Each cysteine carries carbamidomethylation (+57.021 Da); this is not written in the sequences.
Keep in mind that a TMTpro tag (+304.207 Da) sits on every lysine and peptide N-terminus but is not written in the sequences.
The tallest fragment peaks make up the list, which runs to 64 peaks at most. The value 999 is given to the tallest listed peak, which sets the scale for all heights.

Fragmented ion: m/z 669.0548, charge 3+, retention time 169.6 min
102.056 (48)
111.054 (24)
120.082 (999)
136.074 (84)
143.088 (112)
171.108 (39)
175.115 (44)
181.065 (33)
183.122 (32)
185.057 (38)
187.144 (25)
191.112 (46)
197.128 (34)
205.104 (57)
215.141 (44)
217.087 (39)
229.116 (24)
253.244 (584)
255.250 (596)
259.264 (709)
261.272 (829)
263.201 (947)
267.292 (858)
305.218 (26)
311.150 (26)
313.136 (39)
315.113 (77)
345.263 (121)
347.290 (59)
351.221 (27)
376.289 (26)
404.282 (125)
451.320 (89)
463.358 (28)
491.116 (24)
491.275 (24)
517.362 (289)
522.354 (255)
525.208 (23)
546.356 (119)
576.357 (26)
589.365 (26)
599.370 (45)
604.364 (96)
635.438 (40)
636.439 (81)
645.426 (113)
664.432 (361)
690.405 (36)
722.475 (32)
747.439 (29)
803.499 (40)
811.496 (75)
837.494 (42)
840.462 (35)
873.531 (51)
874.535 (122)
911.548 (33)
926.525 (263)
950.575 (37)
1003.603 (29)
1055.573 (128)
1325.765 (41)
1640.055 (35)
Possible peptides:
1. VLFFDELDSIAK (prob. 99%)
Modifications: only the fixed ones; Elemental formula: C82[13C]14H151N15[15N]4O26; Mass error: -0.2 ppm; Matched intensity: 31%; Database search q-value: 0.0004; Residues the ladder does not order: none
Annotated peaks: 451.320 is y_1; 522.354 is y_2; 635.438 is y_3; 722.475 is y_4; 837.494 is y_5; 950.575 is y_6; 404.282 is b_1; 517.362 is b_2; 664.432 is b_3; 811.496 is b_4; 926.525 is b_5; 1055.573 is b_6; 376.289 is a_1; 636.439 is a_3; 102.056 is immonium E; 120.082 is immonium F

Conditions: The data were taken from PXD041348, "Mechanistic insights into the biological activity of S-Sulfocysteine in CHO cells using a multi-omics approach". This sample is of Cricetulus griseus origin. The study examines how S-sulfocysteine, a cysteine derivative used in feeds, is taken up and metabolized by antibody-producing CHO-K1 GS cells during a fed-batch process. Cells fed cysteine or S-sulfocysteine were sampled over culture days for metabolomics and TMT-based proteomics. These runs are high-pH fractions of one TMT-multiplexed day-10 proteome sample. Sample conditions: run type: fraction series; strain: CHO-K1 GS; material: cells; extract: tryptic peptides, high pH reversed-phase fraction; fraction: fraction 3. The proteins had been digested by trypsin. Run on timsTOF Pro.